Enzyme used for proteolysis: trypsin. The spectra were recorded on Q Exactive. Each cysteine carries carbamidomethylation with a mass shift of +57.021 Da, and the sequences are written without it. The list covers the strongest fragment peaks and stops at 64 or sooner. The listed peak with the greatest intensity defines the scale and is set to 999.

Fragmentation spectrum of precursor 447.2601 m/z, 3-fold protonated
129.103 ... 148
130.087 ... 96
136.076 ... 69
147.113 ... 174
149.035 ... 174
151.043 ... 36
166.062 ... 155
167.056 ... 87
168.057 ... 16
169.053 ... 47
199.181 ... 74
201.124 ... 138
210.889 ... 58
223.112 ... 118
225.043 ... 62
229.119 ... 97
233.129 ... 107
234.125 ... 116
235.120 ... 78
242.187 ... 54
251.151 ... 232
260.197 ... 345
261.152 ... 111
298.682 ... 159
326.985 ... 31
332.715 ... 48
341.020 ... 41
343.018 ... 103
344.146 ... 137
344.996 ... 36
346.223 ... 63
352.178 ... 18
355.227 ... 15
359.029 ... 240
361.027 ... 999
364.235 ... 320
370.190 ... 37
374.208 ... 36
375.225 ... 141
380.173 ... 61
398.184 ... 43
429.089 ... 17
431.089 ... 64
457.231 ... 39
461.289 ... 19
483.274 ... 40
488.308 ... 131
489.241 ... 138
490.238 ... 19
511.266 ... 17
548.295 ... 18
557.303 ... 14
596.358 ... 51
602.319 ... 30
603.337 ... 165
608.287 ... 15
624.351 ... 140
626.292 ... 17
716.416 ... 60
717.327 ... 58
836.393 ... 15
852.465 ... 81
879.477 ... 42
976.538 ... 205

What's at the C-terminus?
Lysine, symbol K.

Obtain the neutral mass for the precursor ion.
It comes to 1338.758 Da, via (m/z − 1.00728) × 3.

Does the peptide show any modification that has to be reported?
No, none.

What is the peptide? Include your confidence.
1) LIHPYLDIDLK, probability 99%

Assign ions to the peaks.
y1-H2O+ at 129.103 | y1-NH3+ at 130.087 | imm(Y) at 136.076 | y1+ at 147.113 | a2+ at 199.181 | y2-H2O+ at 242.187 | y2+ at 260.197 | internal DID at 344.146 | b3-H2O+ at 346.223 | b3+ at 364.235 | internal PYL at 374.208 | y3+ at 375.225 | internal HPY at 398.184 | internal LDID at 457.231 | b4+ at 461.289 | b8++ at 483.274 | y4+ at 488.308 | internal IHPY at 511.266 | y9-H2O++ at 548.295 | y9++ at 557.303 | a5+ at 596.358 | internal PYLDI at 602.319 | y5+ at 603.337 | b5+ at 624.351 | y6+ at 716.416 | b7+ at 852.465 | y7+ at 879.477 | y8+ at 976.538

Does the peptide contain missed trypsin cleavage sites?
The peptide contains none.

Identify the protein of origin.
Isocitrate dehydrogenase [NADP] (BruAb1_1204, Q57CU2), residues 30 to 40.